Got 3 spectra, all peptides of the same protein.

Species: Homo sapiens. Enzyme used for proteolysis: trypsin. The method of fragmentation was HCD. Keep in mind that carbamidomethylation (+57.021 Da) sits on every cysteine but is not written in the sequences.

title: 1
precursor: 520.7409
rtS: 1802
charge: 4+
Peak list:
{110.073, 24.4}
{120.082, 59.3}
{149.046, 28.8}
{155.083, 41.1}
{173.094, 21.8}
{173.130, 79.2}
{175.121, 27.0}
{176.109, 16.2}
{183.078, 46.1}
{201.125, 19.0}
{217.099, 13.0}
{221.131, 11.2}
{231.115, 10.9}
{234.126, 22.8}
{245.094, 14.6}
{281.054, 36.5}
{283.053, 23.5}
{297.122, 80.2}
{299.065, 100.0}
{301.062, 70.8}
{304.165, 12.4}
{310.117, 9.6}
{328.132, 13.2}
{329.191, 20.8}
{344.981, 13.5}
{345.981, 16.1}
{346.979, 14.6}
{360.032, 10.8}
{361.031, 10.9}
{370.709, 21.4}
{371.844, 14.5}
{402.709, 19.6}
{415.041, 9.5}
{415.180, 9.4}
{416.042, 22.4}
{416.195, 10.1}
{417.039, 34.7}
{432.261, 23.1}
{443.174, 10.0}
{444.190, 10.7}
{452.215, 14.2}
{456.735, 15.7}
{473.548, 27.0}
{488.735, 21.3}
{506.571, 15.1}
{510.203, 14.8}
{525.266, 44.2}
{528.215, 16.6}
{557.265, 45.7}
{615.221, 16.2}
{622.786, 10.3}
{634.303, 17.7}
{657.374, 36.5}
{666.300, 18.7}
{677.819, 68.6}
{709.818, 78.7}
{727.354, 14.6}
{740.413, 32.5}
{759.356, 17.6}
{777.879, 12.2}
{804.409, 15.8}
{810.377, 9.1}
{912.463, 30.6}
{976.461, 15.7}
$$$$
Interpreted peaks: 110.073 H immonium | 120.082 F immonium | 173.094 a2 | 175.121 y1 | 183.078 b2-H2O | 297.122 b3-H2O | 304.165 y2 | 310.117 int(HGD) | 329.191 y5++ | 370.709 y6-CH4SO++ | 371.844 y9+++ | 402.709 y6++ | 432.261 y3 | 443.174 int(SSMH) | 444.190 b4-H2O | 456.735 y8-CH4SO++ | 473.548 y12+++ | 488.735 y8++ | 506.571 y13+++ | 525.266 y9-CH4SO++ | 557.265 y9++ | 622.786 y10++ | 634.303 y11-CH4SO++ | 657.374 y5 | 666.300 y11++ | 677.819 y12-CH4SO++ | 709.818 y12++ | 727.354 y13-CH4SO++ | 740.413 y6-CH4SO | 759.356 y13++ | 804.409 y6 | 912.463 y8-CH4SO | 976.461 y8
Call: EANFTVSSMHGDM[Oxidation]PQKER
Confidence: 99%

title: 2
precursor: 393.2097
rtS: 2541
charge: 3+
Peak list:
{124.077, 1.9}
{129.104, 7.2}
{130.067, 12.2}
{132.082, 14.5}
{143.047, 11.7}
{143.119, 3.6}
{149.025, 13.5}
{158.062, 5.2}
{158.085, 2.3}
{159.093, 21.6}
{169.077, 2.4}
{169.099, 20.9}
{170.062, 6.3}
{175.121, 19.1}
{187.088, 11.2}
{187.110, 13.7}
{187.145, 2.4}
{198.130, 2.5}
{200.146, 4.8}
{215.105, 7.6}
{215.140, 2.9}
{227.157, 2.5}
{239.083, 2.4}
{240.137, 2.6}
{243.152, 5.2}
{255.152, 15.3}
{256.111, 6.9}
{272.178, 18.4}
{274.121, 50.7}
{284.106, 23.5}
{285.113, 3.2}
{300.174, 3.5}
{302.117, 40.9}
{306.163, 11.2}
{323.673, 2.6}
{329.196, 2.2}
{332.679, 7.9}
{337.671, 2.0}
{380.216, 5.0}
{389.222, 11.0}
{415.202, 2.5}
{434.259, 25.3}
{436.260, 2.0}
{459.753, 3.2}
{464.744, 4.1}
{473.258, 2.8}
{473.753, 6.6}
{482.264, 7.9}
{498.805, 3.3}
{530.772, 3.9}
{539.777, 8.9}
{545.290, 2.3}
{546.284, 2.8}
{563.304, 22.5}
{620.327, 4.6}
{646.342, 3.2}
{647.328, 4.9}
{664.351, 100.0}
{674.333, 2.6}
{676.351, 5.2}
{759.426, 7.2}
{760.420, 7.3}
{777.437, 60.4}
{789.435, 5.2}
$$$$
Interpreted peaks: 159.093 W immonium | 175.121 y1 | 187.110 a2 | 187.145 int(LT-CO) | 215.105 b2 | 215.140 int(LT) | 272.178 int(WL-CO) | 274.121 int(DW-CO) | 300.174 int(WL) | 302.117 int(DW) | 306.163 y2 | 323.673 y5-H2O++ | 332.679 y5++ | 380.216 y6-H2O++ | 389.222 y6++ | 415.202 int(DWL) | 434.259 y3 | 473.258 y7-H2O++ | 473.753 y7-NH3++ | 482.264 y7++ | 530.772 y8-H2O++ | 539.777 y8++ | 545.290 y4-H2O | 563.304 y4 | 646.342 y5-H2O | 647.328 y5-NH3 | 664.351 y5 | 759.426 y6-H2O | 777.437 y6
Call: VDWLTEKMR
Confidence: 99%

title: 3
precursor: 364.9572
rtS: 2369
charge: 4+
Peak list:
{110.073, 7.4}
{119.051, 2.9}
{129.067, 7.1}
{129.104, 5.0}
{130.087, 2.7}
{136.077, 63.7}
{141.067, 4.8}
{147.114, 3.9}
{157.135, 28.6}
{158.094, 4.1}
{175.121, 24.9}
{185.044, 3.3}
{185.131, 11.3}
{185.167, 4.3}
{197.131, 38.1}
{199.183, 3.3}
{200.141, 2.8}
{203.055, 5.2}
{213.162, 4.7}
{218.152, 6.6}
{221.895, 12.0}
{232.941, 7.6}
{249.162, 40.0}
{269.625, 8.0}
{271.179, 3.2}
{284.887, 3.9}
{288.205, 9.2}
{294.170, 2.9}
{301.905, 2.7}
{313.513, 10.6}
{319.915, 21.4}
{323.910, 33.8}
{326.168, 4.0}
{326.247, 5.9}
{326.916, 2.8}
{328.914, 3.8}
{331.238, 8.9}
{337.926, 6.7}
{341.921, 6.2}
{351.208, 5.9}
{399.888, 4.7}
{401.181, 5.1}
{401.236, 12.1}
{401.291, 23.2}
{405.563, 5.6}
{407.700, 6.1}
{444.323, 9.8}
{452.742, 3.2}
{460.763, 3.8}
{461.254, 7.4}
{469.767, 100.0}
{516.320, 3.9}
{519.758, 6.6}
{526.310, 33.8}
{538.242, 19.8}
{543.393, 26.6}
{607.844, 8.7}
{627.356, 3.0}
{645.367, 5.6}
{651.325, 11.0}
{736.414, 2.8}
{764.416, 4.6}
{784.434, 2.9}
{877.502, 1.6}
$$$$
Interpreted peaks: 110.073 H immonium | 136.077 Y immonium | 158.094 y1-NH3 | 175.121 y1 | 313.513 y8+++ | 351.208 y9+++ | 401.236 y7++ | 405.563 y10+++ | 460.763 y8-H2O++ | 461.254 y8-NH3++ | 469.767 y8++ | 526.310 y9++ | 607.844 y10++ | 627.356 y6-H2O | 645.367 y6 | 784.434 y7-NH3
Call: ELYIHRIGRSGR
Confidence: 90%

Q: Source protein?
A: Eukaryotic initiation factor 4A-III (EIF4A3, P38919).

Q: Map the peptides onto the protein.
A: VDWLTEKMR (290-298), EANFTVSSMHGDMPQKER (299-316), ELYIHRIGRSGR (359-370).

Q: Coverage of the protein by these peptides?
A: Together they cover 39 out of 411 residues (9%).